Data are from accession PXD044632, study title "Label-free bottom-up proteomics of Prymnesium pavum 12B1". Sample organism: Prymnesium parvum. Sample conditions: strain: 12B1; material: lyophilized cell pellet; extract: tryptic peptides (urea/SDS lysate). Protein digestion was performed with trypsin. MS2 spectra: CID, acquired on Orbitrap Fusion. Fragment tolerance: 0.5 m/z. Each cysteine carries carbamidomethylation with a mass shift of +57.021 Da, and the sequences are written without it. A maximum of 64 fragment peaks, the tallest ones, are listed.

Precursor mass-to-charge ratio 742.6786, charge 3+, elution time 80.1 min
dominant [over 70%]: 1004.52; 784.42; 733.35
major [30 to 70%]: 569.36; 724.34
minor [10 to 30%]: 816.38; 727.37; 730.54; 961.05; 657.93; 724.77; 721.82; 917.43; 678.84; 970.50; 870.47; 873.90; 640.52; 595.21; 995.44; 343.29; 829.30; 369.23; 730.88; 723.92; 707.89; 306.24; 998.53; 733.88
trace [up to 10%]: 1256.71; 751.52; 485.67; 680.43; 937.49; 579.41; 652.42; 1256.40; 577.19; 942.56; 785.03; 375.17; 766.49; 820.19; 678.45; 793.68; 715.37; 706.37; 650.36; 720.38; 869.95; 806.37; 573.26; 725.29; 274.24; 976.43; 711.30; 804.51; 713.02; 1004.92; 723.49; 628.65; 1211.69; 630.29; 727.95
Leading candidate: AFSSSDFKPSSDWGSAPEPVK
ID confidence: high, 99%
Alternative assignments: n/a
Elemental formula: C100H144N24O34
Calculated monoisotopic mass: 2225.0277 Da
Share of listed intensity explained: 61%
Bonds covered: 13 of 20
Precursor neutral mass: 2225.014 Da
Residues the ladder does not order: A1-F2, F7-K8, S10-D12, P17-E18, P19-K21
Fragment annotation: y_3 +PVK 343.29, y_5 +PE 569.36, y_6 +A 640.52, y_7 +S 727.37, y_8 +G 784.42, y_9 +W 970.50, y_12++ +SSD 630.29, y_13++ +P 678.84, y_15++ +FK 816.38, y_16++ +D 873.90, y_17++ +S 917.43, y_18++ +S 961.05, y_19++ +S 1004.52, b_3 +AFS 306.24, b_6 +SSD 595.21, b_8 +FK 870.47, b_12 1256.71, b_12++ 628.65, b_13++ +W 721.82, b_16++ +GSA 829.30, b_18++ +PE 942.56, y_8-H2O 766.49, y_14-H2O++ 733.88, y_19-H2O++ 995.44, b_4-H2O 375.17, b_6-H2O 577.19, b_7-H2O 724.34, b_15-H2O++ 785.03